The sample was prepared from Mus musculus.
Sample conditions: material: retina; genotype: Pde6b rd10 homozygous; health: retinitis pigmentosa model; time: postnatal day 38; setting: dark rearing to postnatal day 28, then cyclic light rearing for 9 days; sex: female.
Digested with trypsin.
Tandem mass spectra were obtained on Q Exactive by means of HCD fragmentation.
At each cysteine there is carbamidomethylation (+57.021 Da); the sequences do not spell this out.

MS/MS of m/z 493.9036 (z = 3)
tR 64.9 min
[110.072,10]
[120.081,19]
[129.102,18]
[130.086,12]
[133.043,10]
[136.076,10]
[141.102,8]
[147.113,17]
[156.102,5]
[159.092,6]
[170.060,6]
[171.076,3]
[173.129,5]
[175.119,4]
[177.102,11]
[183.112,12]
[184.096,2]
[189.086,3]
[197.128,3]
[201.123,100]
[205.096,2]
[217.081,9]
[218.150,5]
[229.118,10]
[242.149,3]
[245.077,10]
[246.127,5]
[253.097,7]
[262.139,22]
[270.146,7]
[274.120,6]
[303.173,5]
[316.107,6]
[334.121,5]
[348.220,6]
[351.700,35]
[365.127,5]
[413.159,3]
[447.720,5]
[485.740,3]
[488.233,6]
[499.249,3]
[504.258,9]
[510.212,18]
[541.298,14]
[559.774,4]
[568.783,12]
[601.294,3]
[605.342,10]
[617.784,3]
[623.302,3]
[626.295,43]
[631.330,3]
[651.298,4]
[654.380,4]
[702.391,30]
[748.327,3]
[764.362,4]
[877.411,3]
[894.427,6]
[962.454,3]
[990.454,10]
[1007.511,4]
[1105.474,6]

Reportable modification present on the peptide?
No modification to report.

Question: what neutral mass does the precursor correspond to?
In daltons, 1478.689, from (m/z − 1.00728) × 3.

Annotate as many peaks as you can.
* 129.102 = y(1)-H2O
* 130.086 = y(1)-NH3
* 136.076 = imm(Y)
* 147.113 = y(1)
* 201.123 = a(2)
* 217.081 = DE-CO internal
* 229.118 = b(2)
* 245.077 = DE internal
* 262.139 = y(2)
* 447.720 = y(7)²⁺
* 488.233 = y(4)
* 504.258 = y(8)²⁺
* 559.774 = y(9)-H2O²⁺
* 568.783 = y(9)²⁺
* 617.784 = y(10)-NH3²⁺
* 626.295 = y(10)²⁺
* 651.298 = y(5)
* 877.411 = y(7)-NH3
* 894.427 = y(7)
* 1007.511 = y(8)

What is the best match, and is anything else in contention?
DLDELSRYPEDK
Assignment confidence: 0.99

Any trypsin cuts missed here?
The number of missed sites is 1: after R7.

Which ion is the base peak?
The ion observed at m/z 201.123 is a(2). It represents the first 2 residues (DL), charge 1+, minus CO.

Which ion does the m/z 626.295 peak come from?
The m/z 626.295 peak is y(10)²⁺, meaning the last 10 residues (DELSRYPEDK), charge 2+.